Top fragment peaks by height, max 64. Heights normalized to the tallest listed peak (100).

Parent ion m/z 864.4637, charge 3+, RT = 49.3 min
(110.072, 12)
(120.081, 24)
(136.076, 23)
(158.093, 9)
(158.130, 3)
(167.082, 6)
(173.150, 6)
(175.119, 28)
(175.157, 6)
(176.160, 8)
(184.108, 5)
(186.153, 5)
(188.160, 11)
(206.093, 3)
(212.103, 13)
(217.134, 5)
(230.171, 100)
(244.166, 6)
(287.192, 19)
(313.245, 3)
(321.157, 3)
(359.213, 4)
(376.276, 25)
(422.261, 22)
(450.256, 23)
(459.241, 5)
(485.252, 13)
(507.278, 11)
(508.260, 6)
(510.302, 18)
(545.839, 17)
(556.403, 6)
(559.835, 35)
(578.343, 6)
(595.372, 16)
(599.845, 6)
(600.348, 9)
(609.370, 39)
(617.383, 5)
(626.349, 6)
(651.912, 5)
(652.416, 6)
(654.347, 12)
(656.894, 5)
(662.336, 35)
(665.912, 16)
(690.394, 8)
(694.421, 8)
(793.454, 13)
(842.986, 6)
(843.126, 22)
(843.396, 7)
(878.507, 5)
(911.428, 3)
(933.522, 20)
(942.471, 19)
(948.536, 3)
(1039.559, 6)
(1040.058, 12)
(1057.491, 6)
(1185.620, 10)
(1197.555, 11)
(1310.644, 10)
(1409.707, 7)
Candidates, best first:
  [TMT6plex]-GYPDK[TMT6plex]VVIGM[Oxidation]DVAASEFYR	strong, 90%
Molecular formula: C112[13C]8H185N25[15N]2O34S
Calculated monoisotopic mass: 2590.3507 Da
Precursor mass error: +7.2 ppm
Share of listed intensity explained: 61%
Cleavages seen: 13 of 18
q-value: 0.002
Organism: Mus musculus
Observed mass: 2590.369 Da
Specificity: one end was not made by the enzyme
Residues whose order the peaks leave open: P3-D4, A13-E16, F17-Y18
Ion assignments: 230.171 [intact tag] | 609.370 [b7^2] | 662.336 [b4] | 559.835 [b6^2] | 175.119 [y1] | 120.081 [immonium F] | 136.076 [immonium Y] | 450.256 [b2] | 422.261 [a2] | 843.126 [precursor-64^3] | 942.471 [y8] | 287.192 [b1] | 510.302 [b5^2] | 665.912 [b8^2] | 485.252 [y3] | 1197.555 [y11-64] | 1310.644 [y12-64] | 158.093 [y1-17] | 694.421 [b9^2] | 1409.707 [y13-64] | 843.396 [y7] | 1057.491 [y9] | 556.403 [int(K[TMT6plex]VV)] | 321.157 [y2-17]

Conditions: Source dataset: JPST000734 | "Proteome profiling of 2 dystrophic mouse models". Taxon: Mus musculus. Experimental condition: strain: C57BL/6 background; material: tibialis anterior muscle; health: mixed: healthy and Duchenne muscular dystrophy models; multiplexed genotypes: wild type, mdx, mdx52 (3 mice each); fraction: IEF fraction 49. Digest: trypsin. Peptides were fragmented with HCD and the spectra were recorded on Q Exactive.